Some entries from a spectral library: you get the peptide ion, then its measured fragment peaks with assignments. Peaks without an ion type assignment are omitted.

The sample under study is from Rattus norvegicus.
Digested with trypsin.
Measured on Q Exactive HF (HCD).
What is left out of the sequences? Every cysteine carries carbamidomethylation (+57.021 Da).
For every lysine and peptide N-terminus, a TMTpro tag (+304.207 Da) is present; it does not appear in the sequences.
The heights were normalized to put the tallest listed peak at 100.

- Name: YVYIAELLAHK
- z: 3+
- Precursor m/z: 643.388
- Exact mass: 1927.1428
m/z  Relative intensity [%]  annotation
136.076  42  immonium Y
173.092  4  int. AE-CO
181.108  4  int. AH-CO
185.129  4  int. IA
201.087  12  int. AE
209.103  10  int. AH
215.139  4  int. EL-CO
243.134  4  int. EL
294.693  36  y2(2+)
305.214  29  tag ion
314.171  6  int. IAE
330.212  7  y3(2+)
440.283  10  a1
451.320  84  y1
468.278  40  b1
539.352  5  a2
567.346  62  b2
588.379  35  y2
637.385  5  parent-H2O(3+)
659.416  24  y3
702.415  10  a3
730.410  100  b3
772.500  7  y4
843.494  36  b4
914.530  24  b5
1043.574  34  b6
1156.656  7  b7
Certainty: almost certain, 99%

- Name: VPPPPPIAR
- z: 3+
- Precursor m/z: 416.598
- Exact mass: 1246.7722
m/z  Relative intensity [%]  annotation
157.109  2  y1-H2O
158.093  5  y1-NH3
167.118  2  int. PP-CO
175.119  36  y1
183.149  6  int. PI-CO
195.113  4  int. PP
211.144  4  int. PI
229.129  4  y2-NH3
246.156  2  y2
282.182  2  int. PIA
305.214  22  tag ion
308.197  3  int. PPI
376.288  10  a1
379.234  2  int. PPIA
404.283  100  b1
439.266  3  y4-NH3
456.293  12  y4
536.319  4  y5-NH3
553.346  22  y5
650.399  11  y6
Certainty: almost certain, 99%

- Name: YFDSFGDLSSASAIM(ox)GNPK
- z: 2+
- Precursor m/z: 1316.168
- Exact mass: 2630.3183
m/z  Relative intensity [%]  annotation
120.081  3  immonium F
305.214  26  tag ion
320.124  2  int. FGD
440.283  17  a1
451.320  17  y1
468.278  33  b1
530.363  2  y2-H2O
548.373  100  y2
587.351  4  a2
615.346  8  b2
645.387  2  y3-NH3
662.416  3  y3
719.438  9  y4
730.373  28  b3
802.475  7  y5-CH4SO
817.404  9  b4
866.472  2  y5
915.558  2  y6-CH4SO
936.476  2  a5
964.470  3  b5
1136.523  11  b7
1137.524  12  b7 isotope
Certainty: almost certain, 99%